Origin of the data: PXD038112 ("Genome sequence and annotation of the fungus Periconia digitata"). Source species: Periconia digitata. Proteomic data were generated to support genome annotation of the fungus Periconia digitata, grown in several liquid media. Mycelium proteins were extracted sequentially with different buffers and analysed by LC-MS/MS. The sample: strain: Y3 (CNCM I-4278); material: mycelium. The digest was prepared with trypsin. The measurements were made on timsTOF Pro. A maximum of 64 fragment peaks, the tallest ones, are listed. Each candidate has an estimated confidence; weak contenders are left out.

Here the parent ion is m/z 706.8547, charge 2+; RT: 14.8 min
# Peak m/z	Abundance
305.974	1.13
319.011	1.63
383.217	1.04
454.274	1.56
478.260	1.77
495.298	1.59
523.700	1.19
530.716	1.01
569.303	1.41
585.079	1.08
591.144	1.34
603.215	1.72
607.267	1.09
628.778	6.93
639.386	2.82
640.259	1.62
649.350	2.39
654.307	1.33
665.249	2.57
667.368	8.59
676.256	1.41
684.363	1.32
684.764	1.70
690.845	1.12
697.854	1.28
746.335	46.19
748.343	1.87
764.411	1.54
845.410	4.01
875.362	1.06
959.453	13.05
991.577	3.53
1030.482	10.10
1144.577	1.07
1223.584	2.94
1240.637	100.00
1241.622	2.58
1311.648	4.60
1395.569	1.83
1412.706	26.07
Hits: {"TAPIANVPSQDSGR": "90%"}
Elemental formula: C58H97N19O22; Monoisotopic mass: 1411.7056 Da; Mass error: -7.6 ppm; Intensity explained: 81%; Bonds covered: 7 of 13; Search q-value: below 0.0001; Protein's organism: Periconia digitata; Precursor neutral mass: 1411.695 Da; Order not fixed by the main ion series: P3-I4, S9-R14
Peak labels:
746.335: y7
845.410: y8
959.453: y9
1030.482: y10
1240.637: y12
1311.648: y13
454.274: b5
667.368: b7
764.411: b8
1223.584: y12-NH3
697.854: p-H2O 2+
1412.706: p